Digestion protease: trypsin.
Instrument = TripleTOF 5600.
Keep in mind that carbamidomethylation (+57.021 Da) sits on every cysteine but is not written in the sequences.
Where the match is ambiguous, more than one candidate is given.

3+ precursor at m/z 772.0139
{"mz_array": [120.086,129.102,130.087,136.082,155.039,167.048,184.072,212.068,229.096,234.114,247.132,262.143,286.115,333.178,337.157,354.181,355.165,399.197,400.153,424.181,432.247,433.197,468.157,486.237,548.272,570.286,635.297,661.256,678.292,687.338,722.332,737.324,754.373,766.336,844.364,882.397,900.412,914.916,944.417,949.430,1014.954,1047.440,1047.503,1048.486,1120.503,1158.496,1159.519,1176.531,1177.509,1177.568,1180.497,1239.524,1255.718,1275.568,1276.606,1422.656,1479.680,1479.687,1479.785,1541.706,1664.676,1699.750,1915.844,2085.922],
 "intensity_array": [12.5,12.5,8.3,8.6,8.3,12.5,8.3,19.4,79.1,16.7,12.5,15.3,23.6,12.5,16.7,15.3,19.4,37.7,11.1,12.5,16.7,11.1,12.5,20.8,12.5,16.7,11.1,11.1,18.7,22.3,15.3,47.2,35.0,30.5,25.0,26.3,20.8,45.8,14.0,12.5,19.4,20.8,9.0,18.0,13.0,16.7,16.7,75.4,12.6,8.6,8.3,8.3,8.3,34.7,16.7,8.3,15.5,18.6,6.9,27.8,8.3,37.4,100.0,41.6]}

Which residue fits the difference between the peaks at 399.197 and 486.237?
The residue matching the gap of 87.040 is serine (S), residue mass 87.032.

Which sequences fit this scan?
NNGLSEGYGFVEFESHDVADK, secure, 99%

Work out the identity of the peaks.
y1-H2O (129.102), y1-NH3 (130.087), b2-NH3 (212.068), b2 (229.096), y2 (262.143), b3 (286.115), y3 (333.178), b4 (399.197), y4 (432.247), b5 (486.237), precursor-NH3^3 (766.336), y8-H2O (882.397), y8 (900.412), y16^2 (914.916), y17-H2O^2 (949.430), y18^2 (1014.954), b11-H2O (1120.503), y10-H2O (1158.496), y10 (1176.531), y11 (1275.568), y12 (1422.656), y13 (1479.680), y15 (1699.750), y17 (1915.844), y19 (2085.922)

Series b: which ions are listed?
b2, b3, b4 and b5.

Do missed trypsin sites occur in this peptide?
There are none.

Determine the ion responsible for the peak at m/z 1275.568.
The peak at m/z 1275.568 belongs to y11, i.e. the last 11 residues (VEFESHDVADK), charge 1+.